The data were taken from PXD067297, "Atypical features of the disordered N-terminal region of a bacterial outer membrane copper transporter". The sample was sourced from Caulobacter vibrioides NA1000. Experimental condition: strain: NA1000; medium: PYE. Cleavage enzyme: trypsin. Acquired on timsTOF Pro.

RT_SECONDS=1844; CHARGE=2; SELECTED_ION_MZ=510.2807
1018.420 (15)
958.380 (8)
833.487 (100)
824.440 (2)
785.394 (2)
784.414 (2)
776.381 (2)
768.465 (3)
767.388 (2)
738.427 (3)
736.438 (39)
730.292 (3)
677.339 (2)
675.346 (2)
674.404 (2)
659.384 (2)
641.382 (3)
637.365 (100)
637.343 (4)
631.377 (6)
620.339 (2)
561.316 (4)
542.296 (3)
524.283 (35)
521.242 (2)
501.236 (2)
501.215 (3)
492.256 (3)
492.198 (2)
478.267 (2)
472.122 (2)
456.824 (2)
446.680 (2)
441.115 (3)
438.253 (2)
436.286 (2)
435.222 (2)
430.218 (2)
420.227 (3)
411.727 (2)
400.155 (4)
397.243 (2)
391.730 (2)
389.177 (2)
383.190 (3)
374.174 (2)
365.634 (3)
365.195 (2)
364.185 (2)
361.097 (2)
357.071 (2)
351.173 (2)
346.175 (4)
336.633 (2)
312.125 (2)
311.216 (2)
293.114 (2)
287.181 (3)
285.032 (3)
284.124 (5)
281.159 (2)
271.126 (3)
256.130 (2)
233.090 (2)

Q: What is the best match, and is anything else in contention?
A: GEPVLSYVR
Certainty: confident, 99%

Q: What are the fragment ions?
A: 524.283 y4; 637.365 y5; 736.438 y6; 833.487 y7; 284.124 b3; 383.190 b4; 420.227 y3-NH3; 620.339 y5-NH3; 478.267 b5-H2O; 256.130 a3; 346.175 int. LSY-H2O; 364.185 int. LSY; 397.243 int. PVLS